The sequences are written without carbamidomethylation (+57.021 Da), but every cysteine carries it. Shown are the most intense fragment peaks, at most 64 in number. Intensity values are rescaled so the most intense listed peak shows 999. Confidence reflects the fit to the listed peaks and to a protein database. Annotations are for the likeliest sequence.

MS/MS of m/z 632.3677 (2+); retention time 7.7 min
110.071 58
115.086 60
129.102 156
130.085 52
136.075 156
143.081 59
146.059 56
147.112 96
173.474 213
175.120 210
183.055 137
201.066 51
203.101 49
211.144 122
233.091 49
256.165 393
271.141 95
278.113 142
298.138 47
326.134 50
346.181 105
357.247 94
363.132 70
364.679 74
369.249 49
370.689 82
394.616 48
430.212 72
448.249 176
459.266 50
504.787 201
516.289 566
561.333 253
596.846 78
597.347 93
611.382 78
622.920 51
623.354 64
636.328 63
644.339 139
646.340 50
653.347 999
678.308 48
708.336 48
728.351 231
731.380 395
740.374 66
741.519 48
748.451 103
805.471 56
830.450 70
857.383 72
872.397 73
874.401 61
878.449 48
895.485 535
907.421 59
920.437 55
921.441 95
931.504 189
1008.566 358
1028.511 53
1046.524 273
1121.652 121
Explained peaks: y1 +R = 175.120, y3 +GN = 346.181, y4 +L = 459.266, y5 +G = 516.289, y6 +H = 653.347, y7 +K[GG] = 895.485, y7^2 = 448.249, y8 +L = 1008.566, y8^2 = 504.787, y9 +L = 1121.652, y9^2 = 561.333, y10^2 +A = 596.846, b2 +AA = 143.081, b3 +L = 256.165, b4 +L = 369.249, b5 +K[GG] = 611.382, b6 +H = 748.451, b7 +G = 805.471, y6-NH3 = 636.328, y7-NH3 = 878.449, a2 = 115.086, parent-H2O^2 = 623.354, imm H = 110.071, y10^2+i = 597.347
Suggested sequence: AALLK[GG]HGLGNR (prob. 99%)
Calculated mass: 1262.7208 Da
Mass error: +0.1 ppm
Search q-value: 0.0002
From protein: Delta-aminolevulinic acid dehydratase (Alad, P10518)
Protein's organism: Mus musculus
Stretches of unproven order: G9-N10

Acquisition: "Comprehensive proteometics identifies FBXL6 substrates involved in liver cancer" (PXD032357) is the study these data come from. The biological material was derived from Mus musculus. Recorded for this sample: material: liver tissue; health: tumour-adjacent tissue. Protease for the digest: trypsin. Instrument: Orbitrap Fusion; fragmentation: HCD.